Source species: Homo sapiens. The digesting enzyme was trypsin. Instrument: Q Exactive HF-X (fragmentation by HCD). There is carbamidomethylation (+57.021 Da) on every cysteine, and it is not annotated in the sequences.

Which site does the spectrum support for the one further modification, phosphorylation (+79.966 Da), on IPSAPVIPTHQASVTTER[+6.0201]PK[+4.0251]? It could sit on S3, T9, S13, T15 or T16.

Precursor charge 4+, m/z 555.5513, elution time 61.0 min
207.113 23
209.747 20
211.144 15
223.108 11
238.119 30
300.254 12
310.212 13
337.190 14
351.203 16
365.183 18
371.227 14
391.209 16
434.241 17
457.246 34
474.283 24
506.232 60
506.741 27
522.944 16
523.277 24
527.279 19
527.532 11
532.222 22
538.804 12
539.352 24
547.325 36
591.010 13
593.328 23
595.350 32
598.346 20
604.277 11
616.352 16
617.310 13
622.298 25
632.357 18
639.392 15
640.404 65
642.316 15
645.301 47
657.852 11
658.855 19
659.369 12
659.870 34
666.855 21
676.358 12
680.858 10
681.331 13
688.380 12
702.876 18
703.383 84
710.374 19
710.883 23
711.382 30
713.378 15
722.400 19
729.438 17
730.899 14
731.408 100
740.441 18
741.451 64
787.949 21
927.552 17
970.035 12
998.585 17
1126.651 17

Site assignment: S3 (IPS[+79.9663]APVIPTHQASVTTER[+6.0201]PK[+4.0251]). S3 accounts for b6 at 645.301, y13++ at 731.408 and y14++ at 787.949, which T9 cannot do. For b6 at 645.301, y13++ at 731.408 and y14++ at 787.949, S3 gives a match and placement on S13 gives none. The fragment evidence, b6 at 645.301, y13++ at 731.408 and y6 at 741.451, agrees with S3 but not with T15.

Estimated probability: 0.99
Interpreted peaks: b2 at 211.144, int. PVI at 310.212, b4-H3PO4 at 351.203, y6++ at 371.227, y19++++ at 527.279, y19++++ isotope at 527.532, y4 at 539.352, b6-H3PO4 at 547.325, y16+++ at 591.010, a6 at 617.310, int. PTHQAS at 622.298, y11++ at 632.357, y5 at 640.404, b6 at 645.301, b13-H2O++ at 681.331, y13-H2O++ at 722.400, y13++ at 731.408, y6 at 741.451, y14++ at 787.949, y8 at 927.552, y9 at 998.585, y10 at 1126.651